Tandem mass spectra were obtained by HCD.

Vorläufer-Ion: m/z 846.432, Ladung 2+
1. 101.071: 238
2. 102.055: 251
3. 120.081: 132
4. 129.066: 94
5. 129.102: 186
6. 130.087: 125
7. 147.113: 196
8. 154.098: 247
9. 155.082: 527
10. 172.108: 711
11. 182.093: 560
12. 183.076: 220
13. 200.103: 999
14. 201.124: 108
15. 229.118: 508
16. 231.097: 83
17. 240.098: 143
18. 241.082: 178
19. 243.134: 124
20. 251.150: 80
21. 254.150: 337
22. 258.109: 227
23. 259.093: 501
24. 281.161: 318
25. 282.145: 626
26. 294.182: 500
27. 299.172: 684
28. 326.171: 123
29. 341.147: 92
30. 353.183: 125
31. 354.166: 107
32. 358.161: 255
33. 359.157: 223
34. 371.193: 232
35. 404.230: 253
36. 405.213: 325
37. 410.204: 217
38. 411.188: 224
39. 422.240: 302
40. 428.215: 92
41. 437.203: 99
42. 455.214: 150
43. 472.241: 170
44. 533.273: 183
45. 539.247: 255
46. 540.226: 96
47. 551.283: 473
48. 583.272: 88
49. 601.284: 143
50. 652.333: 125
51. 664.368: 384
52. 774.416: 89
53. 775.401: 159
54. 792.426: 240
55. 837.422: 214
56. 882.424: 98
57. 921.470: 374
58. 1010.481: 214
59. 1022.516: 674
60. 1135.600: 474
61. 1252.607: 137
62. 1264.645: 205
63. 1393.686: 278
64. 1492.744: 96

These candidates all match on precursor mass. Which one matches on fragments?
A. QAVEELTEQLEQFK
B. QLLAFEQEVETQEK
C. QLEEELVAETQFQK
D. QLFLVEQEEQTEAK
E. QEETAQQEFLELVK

The answer is A.

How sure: 99%
Peak labels: 147.113 [y1], 294.182 [y2], 422.240 [y3], 551.283 [y4], 664.368 [y5], 792.426 [y6], 921.470 [y7], 1022.516 [y8], 1135.600 [y9], 1264.645 [y10], 1393.686 [y11], 1492.744 [y12], 200.103 [b2], 299.172 [b3], 428.215 [b4], 129.102 [y1-H2O], 130.087 [y1-NH3], 404.230 [y3-H2O], 405.213 [y3-NH3], 533.273 [y4-H2O], 774.416 [y6-H2O], 775.401 [y6-NH3], 182.093 [b2-H2O], 183.076 [b2-NH3], 281.161 [b3-H2O], 282.145 [b3-NH3], 410.204 [b4-H2O], 411.188 [b4-NH3], 539.247 [b5-H2O], 540.226 [b5-NH3], 652.333 [b6-H2O], 882.424 [b8-H2O], 1010.481 [b9-H2O], 1252.607 [b11-H2O], 101.071 [a1], 172.108 [a2], 837.422 [precursor-H2O^2+], 201.124 [int VE-CO], 229.118 [int VE], 231.097 [int TE], 240.098 [int EQ-H2O], 241.082 [int EE-H2O], 243.134 [int EL], 258.109 [int EQ], 259.093 [int EE], 341.147 [int TEQ-H2O], 353.183 [int EQL-H2O], 358.161 [int VEE], 359.157 [int TEQ], 371.193 [int EQL], 472.241 [int LTEQ], 102.055 [immonium E], 120.081 [immonium F]